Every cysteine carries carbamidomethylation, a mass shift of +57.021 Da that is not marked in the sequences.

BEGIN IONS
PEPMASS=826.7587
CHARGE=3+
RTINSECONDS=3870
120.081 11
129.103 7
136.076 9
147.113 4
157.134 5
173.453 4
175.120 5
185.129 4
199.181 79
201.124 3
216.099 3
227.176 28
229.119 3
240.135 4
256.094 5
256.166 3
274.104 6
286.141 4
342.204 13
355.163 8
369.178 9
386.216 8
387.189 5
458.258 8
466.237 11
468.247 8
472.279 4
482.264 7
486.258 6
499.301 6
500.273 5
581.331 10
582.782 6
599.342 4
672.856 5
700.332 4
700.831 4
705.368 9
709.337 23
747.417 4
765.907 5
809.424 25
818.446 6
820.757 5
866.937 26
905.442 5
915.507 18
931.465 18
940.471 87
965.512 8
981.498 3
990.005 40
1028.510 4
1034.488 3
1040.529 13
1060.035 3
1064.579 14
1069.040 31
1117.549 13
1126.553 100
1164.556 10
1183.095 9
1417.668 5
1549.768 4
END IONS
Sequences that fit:
* LLDGTVFDSSVSRGEPATFPLNR (confidence 99%)
Molecular formula: C109H172N30O36; Calculated mass: 2477.2551 Da; Mass error: -0.3 ppm; Cleavages seen: 15 of 22; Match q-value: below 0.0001
Ion assignments:
120.081 → immonium F
175.120 → y1
199.181 → a2
201.124 → internal TV
227.176 → b2
229.119 → internal LD
256.094 → internal DGT-18
274.104 → internal DGT
286.141 → internal LDG
342.204 → b3
355.163 → internal GEPA
387.189 → internal LDGT
458.258 → y8^2
472.279 → a5
482.264 → b5-18
499.301 → y4
500.273 → b5
581.331 → b6-18
599.342 → b6
672.856 → y12^2
747.417 → y6
765.907 → y14^2
809.424 → y15^2
818.446 → y7
820.757 → p-18^3
866.937 → y16^2
915.507 → y8
931.465 → y17-18^2
940.471 → y17^2
990.005 → y18^2
1040.529 → y19^2
1060.035 → y20-18^2
1069.040 → y20^2
1117.549 → y21-18^2
1126.553 → y21^2
1183.095 → y22^2

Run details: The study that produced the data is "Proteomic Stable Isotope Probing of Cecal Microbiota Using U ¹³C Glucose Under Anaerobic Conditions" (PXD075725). Recorded for this sample: organism: mouse cecal microbiota; treatment: 100% U-13C glucose labelling; medium: deoxygenated M9 medium with 0.3 g/L sodium thioglycolate; setting: anaerobic incubation. The proteins had been digested by trypsin. Fragment spectra were generated by HCD and measured on Orbitrap Fusion Lumos.